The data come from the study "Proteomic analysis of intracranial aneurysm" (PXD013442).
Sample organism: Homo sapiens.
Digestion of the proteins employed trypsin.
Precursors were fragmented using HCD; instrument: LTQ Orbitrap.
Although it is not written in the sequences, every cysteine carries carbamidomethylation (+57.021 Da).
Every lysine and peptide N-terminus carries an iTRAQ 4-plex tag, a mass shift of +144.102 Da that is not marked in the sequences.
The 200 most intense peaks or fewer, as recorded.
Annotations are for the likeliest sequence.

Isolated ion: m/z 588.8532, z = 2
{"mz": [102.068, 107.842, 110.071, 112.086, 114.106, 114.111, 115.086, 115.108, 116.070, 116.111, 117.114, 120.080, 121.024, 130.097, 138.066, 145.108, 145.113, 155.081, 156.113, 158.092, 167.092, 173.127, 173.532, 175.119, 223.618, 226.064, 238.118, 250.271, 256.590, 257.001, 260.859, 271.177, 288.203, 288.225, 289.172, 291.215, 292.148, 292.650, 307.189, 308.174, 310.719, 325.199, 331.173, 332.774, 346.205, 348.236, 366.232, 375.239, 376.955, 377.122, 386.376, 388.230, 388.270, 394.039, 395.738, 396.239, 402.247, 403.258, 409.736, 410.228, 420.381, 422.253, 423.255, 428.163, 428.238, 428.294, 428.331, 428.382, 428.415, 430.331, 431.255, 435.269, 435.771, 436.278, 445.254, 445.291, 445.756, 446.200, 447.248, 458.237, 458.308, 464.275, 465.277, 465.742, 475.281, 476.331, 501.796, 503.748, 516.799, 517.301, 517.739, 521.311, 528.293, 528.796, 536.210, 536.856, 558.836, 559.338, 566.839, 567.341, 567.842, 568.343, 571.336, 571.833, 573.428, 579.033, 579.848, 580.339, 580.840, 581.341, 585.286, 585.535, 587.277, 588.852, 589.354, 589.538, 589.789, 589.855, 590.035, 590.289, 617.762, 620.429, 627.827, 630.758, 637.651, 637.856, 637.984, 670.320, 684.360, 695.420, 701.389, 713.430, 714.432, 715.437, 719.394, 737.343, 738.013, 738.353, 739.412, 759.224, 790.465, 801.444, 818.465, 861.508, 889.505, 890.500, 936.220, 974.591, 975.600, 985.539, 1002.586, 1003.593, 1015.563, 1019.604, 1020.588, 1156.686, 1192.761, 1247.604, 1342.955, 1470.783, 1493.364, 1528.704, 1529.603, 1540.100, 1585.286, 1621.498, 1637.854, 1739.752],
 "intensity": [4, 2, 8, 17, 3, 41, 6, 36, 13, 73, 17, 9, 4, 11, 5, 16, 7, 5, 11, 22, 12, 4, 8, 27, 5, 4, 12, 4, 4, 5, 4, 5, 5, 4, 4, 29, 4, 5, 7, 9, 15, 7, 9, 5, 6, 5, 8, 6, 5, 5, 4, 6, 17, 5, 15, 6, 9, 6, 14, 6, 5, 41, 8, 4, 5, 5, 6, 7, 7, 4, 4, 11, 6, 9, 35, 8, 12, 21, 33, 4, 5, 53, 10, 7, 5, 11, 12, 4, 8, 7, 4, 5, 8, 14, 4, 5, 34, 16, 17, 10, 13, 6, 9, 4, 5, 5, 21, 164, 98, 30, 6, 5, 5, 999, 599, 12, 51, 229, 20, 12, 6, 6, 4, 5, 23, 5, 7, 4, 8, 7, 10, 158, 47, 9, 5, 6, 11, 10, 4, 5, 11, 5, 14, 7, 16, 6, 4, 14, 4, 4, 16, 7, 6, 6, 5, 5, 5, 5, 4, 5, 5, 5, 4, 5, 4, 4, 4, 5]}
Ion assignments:
112.09,immonium R-NH3
114.11,reporter ion
114.11,reporter ion
115.11,reporter ion
116.11,reporter ion
117.11,reporter ion
145.11,whole tag
155.08,internal PG
158.09,y1-NH3
175.12,y1
271.18,y2-NH3
288.20,y2
308.17,b1
409.74,b6++
435.27,y8++
435.77,y8++ isotope
436.28,a2
445.25,b7++
445.76,b7++ isotope
447.25,b2-NH3
458.31,y4
464.28,b2
465.28,b2 isotope
501.80,b8++
579.85,precursor-H2O++
580.34,precursor-NH3++
580.84,precursor-NH3++ isotope
581.34,precursor-NH3++ 2nd isotope
588.85,precursor++
589.35,precursor++ isotope
589.86,precursor++ 2nd isotope
695.42,y7-H2O
701.39,b5-H2O
713.43,y7
714.43,y7 isotope
715.44,y7 2nd isotope
719.39,b5
790.47,a6
801.44,b6-NH3
818.47,b6
861.51,a7
889.51,b7
974.59,a8
975.60,a8 isotope
1002.59,b8
1003.59,b8 isotope
Plausible peptides:
1) YRPGTVALR (0.98)
Chemical formula: C50[13C]3H89N16[15N]O13
Monoisotopic mass: 1175.6897 Da
Intensity explained: 75%
Cleavages seen: 6 of 8
Precursor neutral mass: 1175.692 Da